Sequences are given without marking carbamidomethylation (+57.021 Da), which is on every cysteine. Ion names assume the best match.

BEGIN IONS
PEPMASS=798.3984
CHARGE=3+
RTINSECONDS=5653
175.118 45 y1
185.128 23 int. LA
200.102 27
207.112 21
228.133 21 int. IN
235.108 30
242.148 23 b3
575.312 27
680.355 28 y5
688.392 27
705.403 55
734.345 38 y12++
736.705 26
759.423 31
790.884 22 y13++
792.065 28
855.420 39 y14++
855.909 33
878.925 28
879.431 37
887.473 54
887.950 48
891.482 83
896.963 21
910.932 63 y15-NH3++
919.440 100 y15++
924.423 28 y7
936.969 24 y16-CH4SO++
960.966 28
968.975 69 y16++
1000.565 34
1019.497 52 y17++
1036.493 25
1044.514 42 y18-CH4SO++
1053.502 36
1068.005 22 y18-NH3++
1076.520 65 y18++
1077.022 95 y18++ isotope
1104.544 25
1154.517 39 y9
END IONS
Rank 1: AGINTVQELANKTEEDM(+15.99)MKVR [0.55] / AGINTVQELANKTEEDMM(+15.99)KVR [0.45]
Positional isomers that this scan does not fully resolve.
Protein: DNA-directed RNA polymerase subunit alpha (rpoA, A0ABM5M3N7)

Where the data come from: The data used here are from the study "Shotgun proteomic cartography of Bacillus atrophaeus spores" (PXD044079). In terms of species, the sample is from Bacillus atrophaeus ATCC 9372. Recorded for this sample: strain: ATCC 9372; material: spores; extract: SDS-PAGE single band, trypsin digest. Protease used: trypsin. MS/MS acquired on Q Exactive HF.